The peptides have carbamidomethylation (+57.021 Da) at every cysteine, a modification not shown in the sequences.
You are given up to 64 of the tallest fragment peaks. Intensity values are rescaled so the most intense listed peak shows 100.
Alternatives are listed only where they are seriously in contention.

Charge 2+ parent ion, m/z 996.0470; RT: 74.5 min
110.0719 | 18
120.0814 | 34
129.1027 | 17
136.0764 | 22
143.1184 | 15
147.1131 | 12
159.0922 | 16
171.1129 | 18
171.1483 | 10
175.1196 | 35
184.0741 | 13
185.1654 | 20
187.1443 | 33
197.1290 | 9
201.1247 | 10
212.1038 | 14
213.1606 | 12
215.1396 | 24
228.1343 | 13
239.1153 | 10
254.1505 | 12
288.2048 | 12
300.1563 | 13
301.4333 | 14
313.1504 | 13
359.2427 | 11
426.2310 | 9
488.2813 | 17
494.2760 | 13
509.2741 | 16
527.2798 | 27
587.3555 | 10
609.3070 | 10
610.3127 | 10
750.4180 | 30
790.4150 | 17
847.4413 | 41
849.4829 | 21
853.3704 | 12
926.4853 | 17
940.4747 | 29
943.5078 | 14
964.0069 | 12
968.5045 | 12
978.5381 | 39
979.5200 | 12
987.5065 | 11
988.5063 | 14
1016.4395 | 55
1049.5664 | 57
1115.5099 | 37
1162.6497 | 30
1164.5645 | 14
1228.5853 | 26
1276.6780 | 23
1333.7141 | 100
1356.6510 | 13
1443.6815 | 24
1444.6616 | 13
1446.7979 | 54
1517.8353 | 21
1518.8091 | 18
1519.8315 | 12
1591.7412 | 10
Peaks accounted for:
- y1, 175.1196
- y2, 288.2048
- y3, 359.2427
- y4, 488.2813
- y5, 587.3555
- y6, 750.4180
- y7, 849.4829
- y8, 978.5381
- y9, 1049.5664
- y10, 1162.6497
- y11, 1276.6780
- y12, 1333.7141
- y13, 1446.7979
- y14, 1517.8353
- b2, 215.1396
- b2-H2O, 197.1290
- b6-H2O, 527.2798
- a2, 187.1443
- int(LG-CO), 143.1184
- int(LG), 171.1129
- int(NL), 228.1343
- int(AEV), 300.1563
- Y immonium, 136.0764
Peptide: TITGTALGNLAEVYVEAIR
Estimated confidence: secure
Alternative assignments: none close
PTMs: none
Calculated monoisotopic mass: 1990.0735 Da
Precursor mass error: +3.0 ppm
Cleavages seen: 15 of 18
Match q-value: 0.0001
Protein match: Guanylate-binding protein 2 (gbp2, E9QF26)
Protein positions: 287-305
Protein's organism: Danio rerio
Neutral mass: 1990.079 Da
Residues the ladder does not order: T1-I2, T3-T5

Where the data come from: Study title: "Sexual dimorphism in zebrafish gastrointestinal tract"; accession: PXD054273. In terms of species, the sample is from Danio rerio. GI tract homogenized in 1% SDS with sonication; proteins run ~2 cm into 12% SDS-PAGE, in-gel reduction, alkylation and trypsin digestion; peptides extracted with formic acid/acetonitrile; label-free LC-MS/MS on Q Exactive HF. Recorded for this sample: material: gastrointestinal tract. Digestion of the proteins employed trypsin. Acquisition details: instrument Q Exactive HF, fragmentation HCD.